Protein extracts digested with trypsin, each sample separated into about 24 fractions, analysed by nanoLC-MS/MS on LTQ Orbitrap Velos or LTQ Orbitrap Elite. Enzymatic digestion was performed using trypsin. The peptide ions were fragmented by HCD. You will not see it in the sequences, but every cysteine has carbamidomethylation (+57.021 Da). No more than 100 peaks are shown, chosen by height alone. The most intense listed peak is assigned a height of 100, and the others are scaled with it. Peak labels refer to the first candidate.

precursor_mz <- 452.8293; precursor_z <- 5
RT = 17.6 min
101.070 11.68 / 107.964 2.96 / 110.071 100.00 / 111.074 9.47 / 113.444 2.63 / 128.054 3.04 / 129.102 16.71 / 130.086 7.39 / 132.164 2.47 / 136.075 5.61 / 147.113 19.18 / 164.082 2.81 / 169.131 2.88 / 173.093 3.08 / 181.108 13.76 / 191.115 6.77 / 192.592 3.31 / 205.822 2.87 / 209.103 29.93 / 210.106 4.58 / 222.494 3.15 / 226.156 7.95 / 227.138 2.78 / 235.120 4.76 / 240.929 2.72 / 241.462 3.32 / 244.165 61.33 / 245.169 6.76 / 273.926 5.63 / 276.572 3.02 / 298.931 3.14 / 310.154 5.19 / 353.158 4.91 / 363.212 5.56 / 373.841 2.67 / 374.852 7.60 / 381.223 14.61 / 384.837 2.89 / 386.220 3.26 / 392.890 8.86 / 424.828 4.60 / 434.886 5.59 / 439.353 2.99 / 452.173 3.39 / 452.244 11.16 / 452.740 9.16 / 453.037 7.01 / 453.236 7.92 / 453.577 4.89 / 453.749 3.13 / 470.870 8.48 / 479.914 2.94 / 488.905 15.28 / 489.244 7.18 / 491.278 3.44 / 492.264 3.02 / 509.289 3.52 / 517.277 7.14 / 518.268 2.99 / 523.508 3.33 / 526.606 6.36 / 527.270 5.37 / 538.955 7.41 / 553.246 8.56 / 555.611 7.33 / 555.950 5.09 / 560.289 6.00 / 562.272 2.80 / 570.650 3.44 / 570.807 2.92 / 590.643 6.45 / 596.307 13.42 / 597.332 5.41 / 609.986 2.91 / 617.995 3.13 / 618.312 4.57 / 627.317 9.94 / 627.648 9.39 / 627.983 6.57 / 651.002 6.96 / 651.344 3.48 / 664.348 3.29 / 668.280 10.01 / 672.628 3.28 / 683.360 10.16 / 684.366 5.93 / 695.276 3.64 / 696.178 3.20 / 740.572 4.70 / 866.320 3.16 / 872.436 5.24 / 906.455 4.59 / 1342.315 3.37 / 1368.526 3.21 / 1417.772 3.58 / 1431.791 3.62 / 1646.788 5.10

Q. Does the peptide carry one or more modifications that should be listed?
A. No, none.

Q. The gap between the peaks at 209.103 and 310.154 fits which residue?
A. The spacing of 101.051 matches threonine (T), whose residue mass is 101.048.

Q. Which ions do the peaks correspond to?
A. 147.113 [y1+], 244.165 [y2+], 381.223 [y3+], 191.115 [y3++], 509.289 [y4+], 596.307 [y5+], 683.360 [y6+], 651.002 [y18+++], 209.103 [b2+], 310.154 [b3+], 553.246 [b5+], 668.280 [b6+], 488.905 [b14+++], 526.606 [b15+++], 555.611 [b16+++], 627.317 [b18+++], 129.102 [y1-H2O+], 130.086 [y1-NH3+], 226.156 [y2-H2O+], 227.138 [y2-NH3+], 491.278 [y4-H2O+], 492.264 [y4-NH3+], 1417.772 [y13-NH3+], 1646.788 [b16-H2O+], 181.108 [a2+], 173.093 [internal AT], 235.120 [internal HP], 353.158 [internal SQH], 101.070 [imm Q], 110.071 [imm H], 111.074 [imm H iso1], 210.106 [b2+ iso1], 245.169 [y2+ iso1], 489.244 [b14+++ iso1], 555.950 [b16+++ iso1], 627.648 [b18+++ iso1], 627.983 [b18+++ iso2], 684.366 [y6+ iso1]

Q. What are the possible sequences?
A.
1. HATQDDASRTRAPGLSSQHPK (99%)

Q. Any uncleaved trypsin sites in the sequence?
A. Number missed: 2, directly after R9 and R11.

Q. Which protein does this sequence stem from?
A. EMILIN-2 (EMILIN2, Q9BXX0), residues 214 to 234.

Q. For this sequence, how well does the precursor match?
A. m/z calculated: 452.8294. Resulting error: -0.1 ppm.

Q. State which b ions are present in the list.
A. b2, b3, b5, b6, b14, b15, b16 and b18.